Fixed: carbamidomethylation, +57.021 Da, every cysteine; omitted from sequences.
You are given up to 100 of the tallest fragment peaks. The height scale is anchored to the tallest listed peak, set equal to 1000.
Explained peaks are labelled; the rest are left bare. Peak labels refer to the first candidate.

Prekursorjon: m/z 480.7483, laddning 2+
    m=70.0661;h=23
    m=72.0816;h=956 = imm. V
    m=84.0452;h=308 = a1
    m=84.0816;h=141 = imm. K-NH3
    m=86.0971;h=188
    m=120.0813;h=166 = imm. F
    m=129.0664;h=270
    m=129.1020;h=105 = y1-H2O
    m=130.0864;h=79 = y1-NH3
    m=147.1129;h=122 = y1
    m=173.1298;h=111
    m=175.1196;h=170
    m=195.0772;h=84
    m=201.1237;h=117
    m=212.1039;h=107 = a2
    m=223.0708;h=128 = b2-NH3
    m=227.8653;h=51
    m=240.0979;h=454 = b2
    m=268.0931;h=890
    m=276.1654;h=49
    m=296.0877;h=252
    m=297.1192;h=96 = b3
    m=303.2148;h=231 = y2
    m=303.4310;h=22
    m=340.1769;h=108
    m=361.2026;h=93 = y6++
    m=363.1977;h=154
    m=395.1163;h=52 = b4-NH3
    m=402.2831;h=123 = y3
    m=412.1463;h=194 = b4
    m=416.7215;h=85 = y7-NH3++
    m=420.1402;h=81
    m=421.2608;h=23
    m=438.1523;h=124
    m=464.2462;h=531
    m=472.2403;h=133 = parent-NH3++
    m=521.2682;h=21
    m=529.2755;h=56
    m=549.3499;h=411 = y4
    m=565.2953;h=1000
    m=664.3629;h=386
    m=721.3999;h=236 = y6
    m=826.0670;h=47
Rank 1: (pyro)-QQGDFVRK (almost certain)
Calculated monoisotopic mass: 959.4825 Da
Matched intensity: 47%
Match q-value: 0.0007
Precursor neutral mass: 959.482 Da
Order taken from the database: Q1-Q2

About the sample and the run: In terms of species, the sample is from Mus musculus. Experimental condition: strain: BV2; material: BV2 microglial cells lysate; time: 6 h. Cleavage enzyme: trypsin. Spectra were acquired on Q Exactive HF.